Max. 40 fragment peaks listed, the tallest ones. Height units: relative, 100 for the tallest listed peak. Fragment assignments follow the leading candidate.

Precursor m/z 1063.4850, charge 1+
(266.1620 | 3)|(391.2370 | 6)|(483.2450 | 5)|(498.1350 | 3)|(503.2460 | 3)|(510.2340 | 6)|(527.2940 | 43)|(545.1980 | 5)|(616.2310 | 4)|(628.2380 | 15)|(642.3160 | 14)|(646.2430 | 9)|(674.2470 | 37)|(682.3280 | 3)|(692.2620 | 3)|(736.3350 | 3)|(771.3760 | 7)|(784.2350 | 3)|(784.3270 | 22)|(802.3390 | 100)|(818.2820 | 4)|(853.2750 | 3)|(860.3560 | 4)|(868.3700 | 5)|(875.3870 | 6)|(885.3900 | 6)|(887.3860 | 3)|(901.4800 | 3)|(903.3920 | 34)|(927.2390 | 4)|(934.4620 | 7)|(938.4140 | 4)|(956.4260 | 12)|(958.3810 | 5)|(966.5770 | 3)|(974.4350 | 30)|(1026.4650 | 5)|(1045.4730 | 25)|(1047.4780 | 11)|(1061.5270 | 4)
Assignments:
  527.2940 y5
  642.3160 y6
  771.3760 y7
  934.4620 y8
  674.2470 b5
  802.3390 b6
  903.3920 b7
  974.4350 b8
  784.3270 b6-H2O
  885.3900 b7-H2O
  956.4260 b8-H2O
  646.2430 a5
  875.3870 a7
  1045.4730 p-H2O
  266.1620 int HK
  510.2340 int EDHK
  545.1980 int YEDH
Assignment: EYEDHKTAA (firm)
Modifications: none
Calculated mass: 1062.4618 Da
Intensity explained: 77%
Cleavages seen: 8 of 8
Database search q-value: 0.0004
Protein match: Heterogeneous nuclear ribonucleoprotein Q (SYNCRIP, O60506)
Organism: Homo sapiens
Precursor neutral mass: 1062.478 Da

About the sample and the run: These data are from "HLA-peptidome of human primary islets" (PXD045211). This sample is of Homo sapiens origin. Sample details: material: pancreatic islets; clinical group: non-diabetic donor; treatment: none (untreated); extract: HLA class I-bound peptides (W6/32 immunoprecipitation). No protease was used to prepare these peptides. Instrument | timsTOF SCP.